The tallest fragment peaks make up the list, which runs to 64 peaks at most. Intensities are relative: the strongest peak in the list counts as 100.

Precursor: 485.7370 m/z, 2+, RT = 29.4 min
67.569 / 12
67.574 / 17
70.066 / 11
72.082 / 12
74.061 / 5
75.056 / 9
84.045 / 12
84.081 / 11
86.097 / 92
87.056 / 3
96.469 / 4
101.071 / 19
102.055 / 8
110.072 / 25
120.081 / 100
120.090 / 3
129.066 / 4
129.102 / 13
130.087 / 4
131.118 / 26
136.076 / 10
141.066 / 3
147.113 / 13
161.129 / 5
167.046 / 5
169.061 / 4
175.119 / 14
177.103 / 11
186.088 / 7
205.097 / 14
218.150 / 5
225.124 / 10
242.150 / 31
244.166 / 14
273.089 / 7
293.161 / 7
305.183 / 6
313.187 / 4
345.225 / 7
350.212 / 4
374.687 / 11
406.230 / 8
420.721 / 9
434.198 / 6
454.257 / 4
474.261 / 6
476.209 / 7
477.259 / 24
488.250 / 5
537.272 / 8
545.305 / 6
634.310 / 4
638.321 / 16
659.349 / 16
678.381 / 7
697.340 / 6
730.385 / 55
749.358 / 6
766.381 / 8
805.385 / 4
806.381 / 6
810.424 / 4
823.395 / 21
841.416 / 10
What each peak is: [(147.113, "y1+ +K"), (218.150, "y2+ +A"), (305.183, "y3+ +S"), (406.230, "y4+ +T"), (537.272, "y5+ +M"), (638.321, "y6+ +T"), (766.381, "y7+ +Q"), (823.395, "y8+ +G"), (205.097, "b2+ +FG"), (434.198, "b4+ +QT"), (129.102, "y1-H2O+"), (130.087, "y1-NH3+"), (749.358, "y7-NH3+"), (374.687, "y7-H2O++"), (805.385, "y8-H2O+"), (806.381, "y8-NH3+"), (177.103, "a2+"), (74.061, "immonium T"), (84.045, "immonium Q-NH3"), (84.081, "immonium K-NH3"), (101.071, "immonium Q"), (120.081, "immonium F")]
Candidates, best first:
- FGQTMTSAK (99%)
Mods: none; Elemental formula: C41H67N11O14S; Theoretical neutral mass: 969.4590 Da; Cleavages seen: 8 of 8; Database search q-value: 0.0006; Protein's organism: Pristionchus pacificus; Observed mass: 969.459 Da
Apparently also in the isolation window: LQANAEAVR (2+), giving y1+ 175.119, b2+ 242.150, b3+ 313.187, y3+ 345.225, y5+ 545.305, y6+ 659.349, y7+ 730.385

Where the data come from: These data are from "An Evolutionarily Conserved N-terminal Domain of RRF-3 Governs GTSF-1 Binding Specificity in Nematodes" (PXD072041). The study covers Caenorhabditis briggsae and Pristionchus pacificus. Sample details: material: whole animals (gravid adults); genotype: wild type; treatment: IgG control (rabbit IgG); time: adult; extract: immunoprecipitation. The proteins were cleaved with trypsin. MS instrument: Q Exactive Plus | fragmentation: HCD.